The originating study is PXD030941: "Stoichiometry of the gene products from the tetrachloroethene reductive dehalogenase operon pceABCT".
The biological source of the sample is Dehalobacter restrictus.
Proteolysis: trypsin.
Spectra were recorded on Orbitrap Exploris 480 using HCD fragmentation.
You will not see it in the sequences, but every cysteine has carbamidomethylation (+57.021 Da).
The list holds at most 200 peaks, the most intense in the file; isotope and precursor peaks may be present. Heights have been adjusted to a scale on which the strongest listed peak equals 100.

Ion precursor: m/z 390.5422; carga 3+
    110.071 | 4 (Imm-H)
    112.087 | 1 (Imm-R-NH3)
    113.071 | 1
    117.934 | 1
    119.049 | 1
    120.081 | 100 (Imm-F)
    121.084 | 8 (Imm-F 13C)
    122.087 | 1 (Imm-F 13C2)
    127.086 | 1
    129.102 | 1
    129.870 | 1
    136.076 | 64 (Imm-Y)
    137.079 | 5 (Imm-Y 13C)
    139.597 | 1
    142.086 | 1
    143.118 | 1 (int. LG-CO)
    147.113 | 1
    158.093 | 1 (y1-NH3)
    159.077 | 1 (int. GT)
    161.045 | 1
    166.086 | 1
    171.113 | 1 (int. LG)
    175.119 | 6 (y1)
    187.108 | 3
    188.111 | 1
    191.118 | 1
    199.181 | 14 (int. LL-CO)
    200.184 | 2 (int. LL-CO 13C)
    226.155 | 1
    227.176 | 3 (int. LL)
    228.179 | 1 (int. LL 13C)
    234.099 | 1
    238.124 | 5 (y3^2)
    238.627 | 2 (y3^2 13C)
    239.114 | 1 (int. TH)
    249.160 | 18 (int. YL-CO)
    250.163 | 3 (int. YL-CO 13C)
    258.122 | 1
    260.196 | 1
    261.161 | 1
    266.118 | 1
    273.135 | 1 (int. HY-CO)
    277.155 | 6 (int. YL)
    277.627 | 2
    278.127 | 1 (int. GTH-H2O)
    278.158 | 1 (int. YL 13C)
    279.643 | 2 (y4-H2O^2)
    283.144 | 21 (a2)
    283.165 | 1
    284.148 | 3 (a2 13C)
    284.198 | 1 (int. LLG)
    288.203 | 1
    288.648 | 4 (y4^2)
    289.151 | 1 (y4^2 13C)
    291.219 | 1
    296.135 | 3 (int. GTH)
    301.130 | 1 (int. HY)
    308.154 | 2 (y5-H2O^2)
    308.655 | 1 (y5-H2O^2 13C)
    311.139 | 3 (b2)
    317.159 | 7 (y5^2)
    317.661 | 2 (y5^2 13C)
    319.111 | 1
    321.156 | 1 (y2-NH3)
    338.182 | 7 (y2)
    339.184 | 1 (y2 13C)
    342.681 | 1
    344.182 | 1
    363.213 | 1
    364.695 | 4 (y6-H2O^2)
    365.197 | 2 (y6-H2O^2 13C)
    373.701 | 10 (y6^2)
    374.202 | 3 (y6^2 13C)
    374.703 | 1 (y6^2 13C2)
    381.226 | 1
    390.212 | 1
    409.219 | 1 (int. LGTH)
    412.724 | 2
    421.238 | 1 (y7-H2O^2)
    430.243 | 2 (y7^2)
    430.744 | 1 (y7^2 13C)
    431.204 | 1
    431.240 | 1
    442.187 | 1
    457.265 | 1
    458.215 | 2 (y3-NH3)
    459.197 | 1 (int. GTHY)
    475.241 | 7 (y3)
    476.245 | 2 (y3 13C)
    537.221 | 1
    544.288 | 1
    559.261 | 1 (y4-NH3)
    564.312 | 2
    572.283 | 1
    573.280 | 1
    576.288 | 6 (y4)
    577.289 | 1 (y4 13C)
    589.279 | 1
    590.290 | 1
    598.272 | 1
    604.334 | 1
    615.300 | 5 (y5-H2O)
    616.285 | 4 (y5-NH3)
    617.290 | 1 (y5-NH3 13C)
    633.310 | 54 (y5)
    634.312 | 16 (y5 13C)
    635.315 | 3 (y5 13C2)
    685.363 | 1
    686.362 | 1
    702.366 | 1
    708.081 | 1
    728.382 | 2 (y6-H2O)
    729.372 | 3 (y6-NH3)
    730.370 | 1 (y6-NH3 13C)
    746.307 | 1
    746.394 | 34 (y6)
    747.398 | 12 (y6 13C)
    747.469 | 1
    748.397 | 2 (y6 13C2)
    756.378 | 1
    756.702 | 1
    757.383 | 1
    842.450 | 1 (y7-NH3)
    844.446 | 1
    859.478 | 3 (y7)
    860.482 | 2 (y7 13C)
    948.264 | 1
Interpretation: FYLLGTHYR (firm)
Molecular formula: C57H80N14O13 | Monoisotopic mass: 1168.6029 Da | Mass error: +1.6 ppm | Cleavages seen: 7 of 8 | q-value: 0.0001 | From protein: Cysteine--tRNA ligase (cysS, A0A857DGE8) | Protein's organism: Dehalobacter restrictus | Stretches of unproven order: F1-Y2